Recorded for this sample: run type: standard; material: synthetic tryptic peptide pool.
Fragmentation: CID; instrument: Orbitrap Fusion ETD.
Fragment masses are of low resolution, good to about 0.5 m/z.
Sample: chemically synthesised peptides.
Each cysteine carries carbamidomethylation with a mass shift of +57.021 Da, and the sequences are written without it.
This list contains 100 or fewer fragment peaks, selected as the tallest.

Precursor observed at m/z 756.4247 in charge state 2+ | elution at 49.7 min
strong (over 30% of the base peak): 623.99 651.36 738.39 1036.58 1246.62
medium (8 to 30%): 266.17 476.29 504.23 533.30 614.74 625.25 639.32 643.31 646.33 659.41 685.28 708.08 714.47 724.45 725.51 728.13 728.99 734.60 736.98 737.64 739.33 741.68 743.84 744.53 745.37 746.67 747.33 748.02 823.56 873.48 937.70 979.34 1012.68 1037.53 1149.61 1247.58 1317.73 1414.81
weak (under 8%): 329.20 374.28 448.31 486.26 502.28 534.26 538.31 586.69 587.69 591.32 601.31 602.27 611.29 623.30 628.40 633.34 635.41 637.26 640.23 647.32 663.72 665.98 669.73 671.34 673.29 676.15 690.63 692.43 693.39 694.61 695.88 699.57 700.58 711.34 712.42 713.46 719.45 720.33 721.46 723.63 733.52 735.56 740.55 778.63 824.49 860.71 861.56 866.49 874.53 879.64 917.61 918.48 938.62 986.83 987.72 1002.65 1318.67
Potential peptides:
1) PPAPIYQVLGFGPR	99%
PTMs: none
Elemental formula: C73H110N18O17
Theoretical neutral mass: 1510.8296 Da
Intensity explained: 45%
Neutral mass: 1510.835 Da
Order taken from the database: G10-F11, G12-R14
Identified fragments: 266.17 (b3) | 329.20 (y3) | 448.31 (a5) | 476.29 (y4 or b5) | 533.30 (y5) | 534.26 (y5 iso1) | 611.29 (a6) | 623.99 (y11++) | 628.40 (y6-H2O) | 639.32 (b6) | 646.33 (y6) | 647.32 (y6 iso1) | 659.41 (y12++) | 708.08 (y13++) | 745.37 (y7) | 747.33 (precursor-H2O++) | 866.49 (b8) | 873.48 (y8) | 874.53 (y8 iso1) | 1036.58 (y9) | 1037.53 (y9 iso1) | 1149.61 (y10) | 1246.62 (y11) | 1247.58 (y11 iso1) | 1317.73 (y12) | 1318.67 (y12 iso1) | 1414.81 (y13)